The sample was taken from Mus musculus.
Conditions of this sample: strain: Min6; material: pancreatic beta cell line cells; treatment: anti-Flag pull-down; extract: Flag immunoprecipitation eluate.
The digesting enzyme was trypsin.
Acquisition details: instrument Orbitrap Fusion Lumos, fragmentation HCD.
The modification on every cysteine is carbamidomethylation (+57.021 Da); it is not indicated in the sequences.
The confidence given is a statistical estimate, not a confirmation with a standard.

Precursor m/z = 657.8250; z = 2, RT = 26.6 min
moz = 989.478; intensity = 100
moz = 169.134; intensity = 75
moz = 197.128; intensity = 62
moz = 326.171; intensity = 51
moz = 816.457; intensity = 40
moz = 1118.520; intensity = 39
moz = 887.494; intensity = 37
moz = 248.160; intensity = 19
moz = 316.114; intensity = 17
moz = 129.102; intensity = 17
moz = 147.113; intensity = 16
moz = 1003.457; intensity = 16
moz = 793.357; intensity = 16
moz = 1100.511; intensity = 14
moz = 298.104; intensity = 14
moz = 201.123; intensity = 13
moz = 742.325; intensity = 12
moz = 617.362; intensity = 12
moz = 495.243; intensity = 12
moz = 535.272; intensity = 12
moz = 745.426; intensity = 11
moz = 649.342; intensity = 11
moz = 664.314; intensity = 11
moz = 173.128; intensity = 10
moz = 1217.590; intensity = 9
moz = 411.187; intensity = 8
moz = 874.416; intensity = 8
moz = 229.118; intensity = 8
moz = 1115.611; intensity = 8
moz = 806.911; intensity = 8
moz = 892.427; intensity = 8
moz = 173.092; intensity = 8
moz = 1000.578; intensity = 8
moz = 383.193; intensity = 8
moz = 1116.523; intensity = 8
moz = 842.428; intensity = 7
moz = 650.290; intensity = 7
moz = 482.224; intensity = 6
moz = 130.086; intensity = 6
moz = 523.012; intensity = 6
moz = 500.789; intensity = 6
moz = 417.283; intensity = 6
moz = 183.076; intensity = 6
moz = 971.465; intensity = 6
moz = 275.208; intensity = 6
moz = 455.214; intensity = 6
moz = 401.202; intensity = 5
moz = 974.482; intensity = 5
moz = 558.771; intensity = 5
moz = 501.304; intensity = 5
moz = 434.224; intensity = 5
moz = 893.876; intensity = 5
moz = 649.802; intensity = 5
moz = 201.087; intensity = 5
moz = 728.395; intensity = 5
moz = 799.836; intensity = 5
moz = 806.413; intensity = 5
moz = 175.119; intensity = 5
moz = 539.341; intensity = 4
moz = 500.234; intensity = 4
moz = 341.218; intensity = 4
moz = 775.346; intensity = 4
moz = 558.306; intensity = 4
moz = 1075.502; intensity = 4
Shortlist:
1. PVEPVEETADTK (99%)
Backbone bonds with an ion: 10 of 11; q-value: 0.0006; Source protein: Mitochondrial intermembrane space import and assembly protein 40 (Chchd4, Q8VEA4); Position in protein: 117-128; Protein's organism: Mus musculus; Measured neutral mass: 1313.635 Da; Residues the ladder does not order: A9-D10
Ions assigned: [(129.10, "y1-H2O"), (130.09, "y1-NH3"), (147.11, "y1"), (169.13, "a2"), (173.09, "TA internal"), (197.13, "b2"), (201.12, "VE-CO internal"), (229.12, "VE internal"), (248.16, "y2"), (326.17, "b3"), (434.22, "y4"), (455.21, "EPVE internal"), (495.24, "y9++"), (535.27, "y5"), (664.31, "y6"), (775.35, "y7-H2O"), (793.36, "y7"), (874.42, "y8-H2O"), (892.43, "y8"), (971.47, "y9-H2O"), (989.48, "y9"), (1100.51, "y10-H2O"), (1118.52, "y10"), (1217.59, "y11")]